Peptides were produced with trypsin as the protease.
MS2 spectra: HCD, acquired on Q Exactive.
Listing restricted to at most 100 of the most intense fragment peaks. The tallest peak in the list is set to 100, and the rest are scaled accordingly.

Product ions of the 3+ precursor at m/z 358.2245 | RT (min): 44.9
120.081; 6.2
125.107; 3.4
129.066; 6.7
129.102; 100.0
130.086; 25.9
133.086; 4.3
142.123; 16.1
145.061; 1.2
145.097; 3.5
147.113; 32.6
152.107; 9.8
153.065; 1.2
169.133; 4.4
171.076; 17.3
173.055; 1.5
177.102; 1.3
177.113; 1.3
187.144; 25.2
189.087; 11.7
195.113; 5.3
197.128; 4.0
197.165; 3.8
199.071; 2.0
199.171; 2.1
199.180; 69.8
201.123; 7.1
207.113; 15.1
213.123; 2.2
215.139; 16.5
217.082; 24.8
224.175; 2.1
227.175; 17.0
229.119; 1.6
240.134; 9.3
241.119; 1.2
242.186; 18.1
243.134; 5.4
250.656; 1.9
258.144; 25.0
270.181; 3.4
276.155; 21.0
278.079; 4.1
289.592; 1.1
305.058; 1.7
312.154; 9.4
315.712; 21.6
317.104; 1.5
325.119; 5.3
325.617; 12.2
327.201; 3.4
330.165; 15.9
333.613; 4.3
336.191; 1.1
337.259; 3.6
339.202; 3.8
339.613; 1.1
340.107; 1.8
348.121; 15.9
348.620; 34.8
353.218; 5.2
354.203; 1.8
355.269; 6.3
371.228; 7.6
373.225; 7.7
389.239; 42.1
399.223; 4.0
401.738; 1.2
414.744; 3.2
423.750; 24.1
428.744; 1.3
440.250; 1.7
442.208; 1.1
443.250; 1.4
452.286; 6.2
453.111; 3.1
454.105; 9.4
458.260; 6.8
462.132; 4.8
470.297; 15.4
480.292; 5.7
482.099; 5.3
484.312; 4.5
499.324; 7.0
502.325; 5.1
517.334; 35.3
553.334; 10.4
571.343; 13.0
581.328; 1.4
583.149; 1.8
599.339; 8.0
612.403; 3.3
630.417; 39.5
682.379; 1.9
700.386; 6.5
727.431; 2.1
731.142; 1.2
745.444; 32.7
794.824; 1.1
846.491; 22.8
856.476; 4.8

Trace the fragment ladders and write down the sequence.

The precursor ion at m/z 358.2245 carries charge 3+, so its neutral mass is 1071.652 Da.

y series | from C-terminus | start H2O + H+ (19.018):
y1 147.113: +128.095 = K
y2 276.155: +129.042 = E
y3 389.239: +113.084 = L/I
y4 517.334: +128.095 = K
y5 630.417: +113.083 = L/I
y6 745.444: +115.027 = D
y7 846.491: +101.047 = T
From: last y ion; to: whole peptide (MH+); difference: 226.17 = perhaps L/I + L/I

b-ion series, N-terminus onward, starting at 1.007 (a proton):
b2 227.175: +226.168 = perhaps L/I + L/I
b4 443.250: +216.075 = a gap that may be D + T, or E + S (this step gives no order)

Result: {226.168}TDLKLEK, incomplete where a mass is shown. Read L as L or I.

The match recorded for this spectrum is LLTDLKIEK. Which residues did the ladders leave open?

LL accounts for the 226.168 gap (calc. 226.168).
Whole peptide: calculated 1071.654 Da, measured 1071.652.

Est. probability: 0.99
Interpreted peaks: 129.10 [y1-H2O], 130.09 [y1-NH3], 147.11 [y1], 187.14 [internal LT-CO], 189.09 [internal TD-CO], 197.13 [internal LT-H2O], 199.07 [internal TD-H2O], 199.18 [a2], 201.12 [internal DL-CO], 215.14 [internal LT], 217.08 [internal TD], 227.18 [b2], 229.12 [internal DL], 242.19 [internal LK], 243.13 [internal IE], 250.66 [y4-NH3 2+], 258.14 [y2-H2O], 276.16 [y2], 312.15 [internal LTD-H2O], 315.71 [y5 2+], 330.17 [internal LTD], 355.27 [internal LKI], 371.23 [y3-H2O], 373.23 [y6 2+], 389.24 [y3], 414.74 [y7-H2O 2+], 423.75 [y7 2+], 443.25 [b4], 458.26 [internal TDLK], 470.30 [internal DLKI], 480.29 [y8 2+], 484.31 [internal LKIE], 499.32 [y4-H2O], 517.33 [y4], 612.40 [y5-H2O], 630.42 [y5], 727.43 [y6-H2O], 745.44 [y6], 846.49 [y7]